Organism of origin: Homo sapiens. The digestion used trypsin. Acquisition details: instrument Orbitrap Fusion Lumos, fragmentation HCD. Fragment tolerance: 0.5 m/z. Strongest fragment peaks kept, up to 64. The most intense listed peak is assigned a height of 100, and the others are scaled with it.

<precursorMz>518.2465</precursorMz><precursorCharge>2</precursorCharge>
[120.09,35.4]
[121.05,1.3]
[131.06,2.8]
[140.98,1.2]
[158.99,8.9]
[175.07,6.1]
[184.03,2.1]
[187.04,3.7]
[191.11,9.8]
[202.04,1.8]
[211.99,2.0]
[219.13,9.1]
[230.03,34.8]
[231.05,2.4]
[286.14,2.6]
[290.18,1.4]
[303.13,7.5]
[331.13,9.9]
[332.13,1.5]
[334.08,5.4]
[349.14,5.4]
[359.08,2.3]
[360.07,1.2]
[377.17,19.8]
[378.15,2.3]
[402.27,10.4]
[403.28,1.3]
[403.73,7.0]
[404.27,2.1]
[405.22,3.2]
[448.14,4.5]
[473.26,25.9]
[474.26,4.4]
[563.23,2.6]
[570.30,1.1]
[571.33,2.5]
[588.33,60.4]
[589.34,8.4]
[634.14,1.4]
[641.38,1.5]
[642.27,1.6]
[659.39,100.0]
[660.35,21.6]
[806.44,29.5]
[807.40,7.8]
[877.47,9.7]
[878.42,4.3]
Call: (+43.01)-DAFADAVQR, probability 0.85
Mass error: +0.3 ppm; Source protein: Far upstream element-binding protein 2 (KHSRP, Q92945); Location: 72-80; Taxon: Homo sapiens; Neutral mass: 1034.478 Da
Marked peaks: {"y1": 175.07, "y2": 303.13, "y3": 402.27, "y4": 473.26, "y5": 588.33, "y6": 659.39, "y7": 806.44, "y7²⁺": 403.73, "y8": 877.47, "b1": 158.99, "b2": 230.03, "b3": 377.17, "b4": 448.14, "b5": 563.23, "y2-NH3": 286.14, "y5-H2O": 570.30, "y5-NH3": 571.33, "y6-H2O": 641.38, "b2-H2O": 211.99, "b3-H2O": 359.08, "a1": 131.06, "a2": 202.04, "a3": 349.14, "immonium F": 120.09, "b3 isotope": 378.15, "y3 isotope": 403.28, "y4 isotope": 474.26, "y5 isotope": 589.34, "y6 isotope": 660.35, "y7 isotope": 807.40, "y8 isotope": 878.42}